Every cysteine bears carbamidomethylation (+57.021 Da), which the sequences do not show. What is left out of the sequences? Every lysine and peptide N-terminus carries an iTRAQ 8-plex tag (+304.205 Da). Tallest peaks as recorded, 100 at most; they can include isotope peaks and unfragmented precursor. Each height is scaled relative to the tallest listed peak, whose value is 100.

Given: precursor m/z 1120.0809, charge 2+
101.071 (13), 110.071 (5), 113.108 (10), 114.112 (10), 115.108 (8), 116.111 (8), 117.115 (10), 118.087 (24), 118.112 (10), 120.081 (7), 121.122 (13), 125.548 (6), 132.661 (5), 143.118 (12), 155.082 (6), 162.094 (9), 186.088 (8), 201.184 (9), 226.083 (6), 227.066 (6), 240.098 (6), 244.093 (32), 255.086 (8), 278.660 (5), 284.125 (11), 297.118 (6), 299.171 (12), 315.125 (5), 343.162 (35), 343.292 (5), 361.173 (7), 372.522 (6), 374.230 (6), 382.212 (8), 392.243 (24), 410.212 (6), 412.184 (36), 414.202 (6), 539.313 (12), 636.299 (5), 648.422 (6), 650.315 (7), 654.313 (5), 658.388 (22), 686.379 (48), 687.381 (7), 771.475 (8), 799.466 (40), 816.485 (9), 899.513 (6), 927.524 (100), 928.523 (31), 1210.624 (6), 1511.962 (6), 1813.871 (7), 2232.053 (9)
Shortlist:
* SFFLQPGEQLEQGIQDV	probable
Molecular formula: C94[13C]7H155N24[15N]O32; Calculated mass: 2238.1475 Da; Precursor mass error: -0.1 ppm; Matched intensity: 71%; Bond coverage: 7 of 16; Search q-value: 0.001; Protein match: Major vault protein (MVP, Q14764); Protein positions: 307-323; Observed mass: 2238.147 Da; Peptide ends: one end was not made by the enzyme; Residues whose order the peaks leave open: P6-E8, Q9-I14, Q15-V17
Annotated peaks: 927.524 [b5] | 686.379 [b3] | 799.466 [b4] | 412.184 [int QPGE] | 343.162 [y3-H2O] | 244.093 [int QD] | 928.523 [b5 iso1] | 392.243 [b1] | 658.388 [a3] | 121.122 [reporter] | 101.071 [immonium Q] | 299.171 [int QGI] | 539.313 [b2] | 284.125 [int PGE] | 114.112 [reporter] | 113.108 [reporter] | 118.112 [reporter] | 117.115 [reporter] | 186.088 [int QG] | 116.111 [reporter] | 115.108 [reporter] | 771.475 [a4] | 361.173 [y3] | 687.381 [b3 iso1] | 155.082 [int PG] | 1210.624 [b8] | 654.313 [int PGEQLE]

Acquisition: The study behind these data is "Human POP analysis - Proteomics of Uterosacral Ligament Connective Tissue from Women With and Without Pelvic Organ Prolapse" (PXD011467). The biological source of the sample is Homo sapiens. Sample details: material: uterosacral ligament connective tissue. Digestion: trypsin. Instrument for these spectra: Q Exactive.